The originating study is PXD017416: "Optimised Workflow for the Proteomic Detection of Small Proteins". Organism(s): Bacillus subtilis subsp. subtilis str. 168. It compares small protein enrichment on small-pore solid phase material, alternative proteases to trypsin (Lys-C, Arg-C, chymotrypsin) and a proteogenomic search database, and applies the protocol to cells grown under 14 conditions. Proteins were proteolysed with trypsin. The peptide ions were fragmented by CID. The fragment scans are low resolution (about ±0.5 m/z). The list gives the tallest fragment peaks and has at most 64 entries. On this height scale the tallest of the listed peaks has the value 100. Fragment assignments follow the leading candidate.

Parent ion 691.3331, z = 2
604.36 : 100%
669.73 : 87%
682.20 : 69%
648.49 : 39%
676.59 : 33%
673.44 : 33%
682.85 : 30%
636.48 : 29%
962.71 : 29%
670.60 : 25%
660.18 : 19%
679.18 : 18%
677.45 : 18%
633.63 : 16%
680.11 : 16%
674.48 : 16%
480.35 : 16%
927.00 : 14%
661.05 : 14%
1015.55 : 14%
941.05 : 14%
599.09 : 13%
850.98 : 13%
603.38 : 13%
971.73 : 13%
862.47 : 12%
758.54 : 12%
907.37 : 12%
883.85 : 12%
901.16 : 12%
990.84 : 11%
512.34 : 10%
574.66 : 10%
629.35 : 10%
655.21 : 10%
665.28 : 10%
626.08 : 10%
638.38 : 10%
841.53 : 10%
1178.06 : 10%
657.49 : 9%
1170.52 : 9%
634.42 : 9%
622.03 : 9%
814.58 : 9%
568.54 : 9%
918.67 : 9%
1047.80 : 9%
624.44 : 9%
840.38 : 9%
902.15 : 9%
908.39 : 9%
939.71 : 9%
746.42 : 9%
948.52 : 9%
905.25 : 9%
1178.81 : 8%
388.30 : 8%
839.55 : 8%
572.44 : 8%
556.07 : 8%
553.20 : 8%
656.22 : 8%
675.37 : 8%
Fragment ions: 480.35 -> y4 | 636.48 -> y6 | 1047.80 -> y11 | 604.36 -> y12^2+ | 746.42 -> b7 | 1015.55 -> b10 | 629.35 -> b6-18 | 682.20 -> p-18^2+
Peptide candidates: {"[Carbamyl]-MC[Carbamidomethyl]GPTGVGVLYGK": 0.85}
Formula: C59H96N16O18S2
Theoretical neutral mass: 1380.6530 Da
Mass error: -1.0 ppm
Share of listed intensity explained: 24%
Backbone bonds with an ion: 5 of 12
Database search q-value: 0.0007
Protein match: Cysteine desulfurase SufS (sufS, O32164)
Protein positions: 225-237
Order not fixed by the main ion series: G3-V7, G8-V9, Y11-K13